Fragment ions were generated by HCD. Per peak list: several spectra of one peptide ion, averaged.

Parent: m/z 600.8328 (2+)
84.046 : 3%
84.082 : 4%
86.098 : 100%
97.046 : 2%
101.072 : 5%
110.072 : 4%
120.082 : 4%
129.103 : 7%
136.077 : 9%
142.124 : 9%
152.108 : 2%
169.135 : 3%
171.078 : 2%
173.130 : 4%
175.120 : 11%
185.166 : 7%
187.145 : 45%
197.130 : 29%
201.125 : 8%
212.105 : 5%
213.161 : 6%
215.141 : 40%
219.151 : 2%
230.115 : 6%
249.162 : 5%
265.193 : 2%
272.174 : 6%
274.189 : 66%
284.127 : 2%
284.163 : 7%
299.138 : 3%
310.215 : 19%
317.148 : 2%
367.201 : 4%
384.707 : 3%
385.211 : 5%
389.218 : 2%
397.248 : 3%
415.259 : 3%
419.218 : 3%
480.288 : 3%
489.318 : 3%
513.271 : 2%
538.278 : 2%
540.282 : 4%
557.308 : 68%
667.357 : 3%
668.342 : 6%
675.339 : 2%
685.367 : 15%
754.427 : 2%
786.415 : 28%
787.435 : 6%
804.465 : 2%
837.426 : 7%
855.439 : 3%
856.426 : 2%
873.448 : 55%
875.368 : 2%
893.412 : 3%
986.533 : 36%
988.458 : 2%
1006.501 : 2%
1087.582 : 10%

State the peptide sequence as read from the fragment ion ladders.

Neutral precursor mass: 1199.651 Da, from m/z 600.8328 at charge 2+.

y series, reading in from the C-terminus, initial value water plus a proton (19.018):
y1 175.120: +156.102 = R
y2 274.189: +99.069 = V
y3 389.218: +115.029 = D
y5 557.308: +168.090 = tentatively A + P, order unknown
y6 685.367: +128.059 = Q
y7 786.415: +101.048 = T
y8 873.448: +87.033 = S
y9 986.533: +113.085 = L/I
y10 1087.582: +101.049 = T
MH+ minus the last y ion: 113.08 = L/I

b series (read from the N-terminus; start 1.007, a proton):
b2 215.141: +214.134 = tentatively L/I + T, order unknown
b4 415.259: +200.118 = tentatively L/I + S, or T + V, order unknown

So far the sequence reads LTLSTQ<gap 168.090>DVR, with masses in place of the unread parts. Any L could be I.

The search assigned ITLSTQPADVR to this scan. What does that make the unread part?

The gap of 168.090 is PA, calculated 168.090.
Whole peptide: calculated 1199.651 Da, measured 1199.651.

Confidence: 0.99
Peaks accounted for: imm(L/I) at 86.10, y5 at 557.31, y2 at 274.19, y8 at 873.45, a2 at 187.15, b2 at 215.14, y9 at 986.53, b2-H2O at 197.13, y7 at 786.42, b3-H2O at 310.22, y6 at 685.37, y1 at 175.12, y10 at 1087.58, internal LS at 201.13, internal TQ at 230.12, y6-NH3 at 668.34, imm(Q) at 101.07, internal TQ-H2O at 212.11, internal LS-CO at 173.13, y5-NH3 at 540.28, y6-H2O at 667.36, b4 at 415.26, b4-H2O at 397.25, imm(Q-NH3) at 84.05, y7-H2O 2+ at 384.71, internal STQ-H2O at 299.14, y8-H2O at 855.44, internal STQ at 317.15, y3 at 389.22, internal PAD at 284.13, y8-NH3 at 856.43